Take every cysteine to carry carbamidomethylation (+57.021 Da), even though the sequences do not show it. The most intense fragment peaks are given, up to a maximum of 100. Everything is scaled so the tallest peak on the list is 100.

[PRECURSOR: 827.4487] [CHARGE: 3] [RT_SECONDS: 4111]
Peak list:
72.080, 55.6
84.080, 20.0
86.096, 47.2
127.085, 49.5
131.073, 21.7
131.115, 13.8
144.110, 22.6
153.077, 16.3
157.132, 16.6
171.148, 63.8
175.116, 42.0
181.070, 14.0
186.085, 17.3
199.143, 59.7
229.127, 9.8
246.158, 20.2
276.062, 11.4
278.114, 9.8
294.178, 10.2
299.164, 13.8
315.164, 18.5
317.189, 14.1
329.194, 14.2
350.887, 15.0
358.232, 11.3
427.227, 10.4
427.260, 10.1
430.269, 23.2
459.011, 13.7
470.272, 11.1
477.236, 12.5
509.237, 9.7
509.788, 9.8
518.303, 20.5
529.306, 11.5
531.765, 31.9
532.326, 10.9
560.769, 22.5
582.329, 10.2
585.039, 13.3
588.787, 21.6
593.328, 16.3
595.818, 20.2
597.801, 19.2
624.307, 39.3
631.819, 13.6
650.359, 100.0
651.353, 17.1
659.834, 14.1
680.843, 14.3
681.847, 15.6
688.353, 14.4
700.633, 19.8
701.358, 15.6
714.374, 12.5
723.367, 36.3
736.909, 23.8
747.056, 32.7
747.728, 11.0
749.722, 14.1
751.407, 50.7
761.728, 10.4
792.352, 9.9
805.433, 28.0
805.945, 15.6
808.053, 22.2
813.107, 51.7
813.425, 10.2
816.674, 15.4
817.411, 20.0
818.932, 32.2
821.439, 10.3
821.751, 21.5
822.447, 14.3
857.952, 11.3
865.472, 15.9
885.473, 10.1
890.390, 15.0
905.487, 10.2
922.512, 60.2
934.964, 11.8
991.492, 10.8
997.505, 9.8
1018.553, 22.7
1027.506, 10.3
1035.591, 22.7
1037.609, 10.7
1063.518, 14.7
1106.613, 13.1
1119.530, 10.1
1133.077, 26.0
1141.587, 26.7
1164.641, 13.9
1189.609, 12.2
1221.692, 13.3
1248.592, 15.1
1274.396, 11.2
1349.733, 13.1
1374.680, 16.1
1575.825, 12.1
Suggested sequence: VVPIEHTENLGAGGAIK[+43.0058]TGYLAAR (confidence 90%)
PTMs: carbamylation on K17 | Theoretical neutral mass: 2479.3183 Da | Error: +2.4 ppm | Intensity explained: 44% | Measured neutral mass: 2479.324 Da | Order not fixed by the main ion series: P3-E8, N9-G11, A12-G13
Fragment assignments: 175.116 y1; 246.158 y2; 317.189 y3; 430.269 y4; 593.328 y5; 650.359 y6; 751.407 y7; 922.512 y8; 1035.591 y9; 518.303 y9^2+; 1106.613 y10; 582.329 y11^2+; 1575.825 y16; 1141.587 y22^2+; 199.143 b2; 905.487 b8; 1189.609 b11; 1374.680 b14; 723.367 b15^2+; 865.472 b17^2+; 229.127 y2-NH3; 1018.553 y9-NH3; 509.788 y9-NH3^2+; 1027.506 y20-H2O^2+; 1133.077 y22-NH3^2+; 329.194 b6-H2O^2+; 714.374 b15-H2O^2+; 171.148 a2; 821.439 p-H2O^3+; 821.751 p-NH3^3+; 186.085 int. GAG; 72.080 imm(V); 86.096 imm(L/I)

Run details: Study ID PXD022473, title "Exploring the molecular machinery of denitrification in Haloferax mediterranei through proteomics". Species sampled: Haloferax mediterranei ATCC 33500. Experimental condition: strain: R-4 (ATCC 33500); material: membrane fraction (detergent micelles); genotype: wild type; treatment: anaerobic with 50 mM nitrate (denitrifying); time: 6 days anaerobic incubation; medium: 20% salt water with 0.5% yeast extract; extract: Triton X-100 solubilised membrane proteins; method: reversed-phase peptide LC, positive ESI QTOF, Auto MS/MS. Proteins were digested with trypsin. Fragmentation = CID.